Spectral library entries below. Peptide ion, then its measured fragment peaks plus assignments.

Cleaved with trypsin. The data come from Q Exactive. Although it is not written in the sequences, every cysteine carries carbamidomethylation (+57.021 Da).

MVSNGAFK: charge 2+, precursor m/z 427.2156
70.066/970
70.721/755
71.087/2614
72.082/1727 immonium V
74.061/1916
84.045/254
84.082/885 immonium K-NH3
85.102/1605
86.097/1656
92.017/263
101.072/646
102.056/275
104.054/5469 immonium M
110.072/1079
120.082/974 immonium F
129.103/1503 y1-H2O
130.087/294 y1-NH3
136.076/1512
145.098/4521
147.114/1064 y1
158.101/2504
160.993/601
171.150/540
173.093/2017
175.120/832
179.002/1211
180.051/259
196.995/316
197.013/9999
203.122/6993 a2
210.027/2296
212.022/7802
214.017/5981
215.024/3700
216.019/274
223.158/683
230.008/2163
231.006/1154
231.118/974 b2
232.006/806
239.091/669
259.105/274 int(SNG)
283.030/519
285.984/1237
294.183/1367 y2
301.040/8345
319.051/6114
325.214/611
328.197/1147
330.144/506 int(SNGA)
335.997/298
399.248/692
408.998/639
409.171/1079
422.243/620 y4
450.246/1089
536.281/509
565.276/944
575.318/300
603.269/819
623.318/3938 y6
655.380/305
680.305/1943
722.392/1246 y7
Confidence in the match: 0.99